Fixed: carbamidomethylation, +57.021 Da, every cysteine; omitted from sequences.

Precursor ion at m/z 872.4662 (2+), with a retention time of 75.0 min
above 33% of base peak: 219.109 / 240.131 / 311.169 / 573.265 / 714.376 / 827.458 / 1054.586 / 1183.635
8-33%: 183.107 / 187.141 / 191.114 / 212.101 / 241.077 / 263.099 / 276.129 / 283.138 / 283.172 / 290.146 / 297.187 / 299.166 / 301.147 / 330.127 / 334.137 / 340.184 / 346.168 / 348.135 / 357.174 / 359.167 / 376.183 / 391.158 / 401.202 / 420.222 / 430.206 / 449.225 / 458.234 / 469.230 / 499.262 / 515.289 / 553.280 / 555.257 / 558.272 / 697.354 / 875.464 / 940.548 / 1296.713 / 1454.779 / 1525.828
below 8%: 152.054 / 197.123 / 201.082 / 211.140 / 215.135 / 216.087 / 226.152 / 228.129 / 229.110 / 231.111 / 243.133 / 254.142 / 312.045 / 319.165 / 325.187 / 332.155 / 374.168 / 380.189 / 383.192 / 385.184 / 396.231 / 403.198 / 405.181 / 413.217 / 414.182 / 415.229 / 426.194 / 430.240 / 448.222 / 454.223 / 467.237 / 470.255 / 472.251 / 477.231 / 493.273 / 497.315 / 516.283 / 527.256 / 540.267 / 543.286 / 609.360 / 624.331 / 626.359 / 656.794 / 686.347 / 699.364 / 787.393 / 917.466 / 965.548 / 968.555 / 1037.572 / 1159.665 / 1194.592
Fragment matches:
191.114: a2
219.109: b2
290.146: b3
330.127: y3-H2O
340.184: int(PLE)
348.135: y3
357.174: int(IEN)
401.202: int(GTIE)
420.222: a5
430.206: b5-H2O
448.222: b5
469.230: int(PLEE)
470.255: int(IENL)
497.315: int(NLIR)
540.267: y5-H2O
543.286: b6-H2O
558.272: y5
697.354: y6-NH3
714.376: y6
827.458: y7
917.466: b9
940.548: y8
1037.572: y9-NH3
1054.586: y9
1183.635: y10
1296.713: y11
1454.779: y13
1525.828: b14
Shortlist: {"AFAGTIENLIRPLEEA": "firm, 99%"}
Formula: C78H126N20O25
Error: -1.4 ppm
Bond coverage: 11 of 15
Protein: Phage particle protein (gp48, A9J7E5)

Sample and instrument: Taxonomy: Pseudomonas phage LUZ19. Proteomic characterisation of purified virions of the lytic Pseudomonas aeruginosa phage LUZ19, done alongside cryo-electron microscopy of the virion structure and cryo-electron tomography of its attachment to host cells. A single sample was analysed to identify the virion proteins. Protease for the digest: trypsin. The experiment used impact II as its mass spectrometer.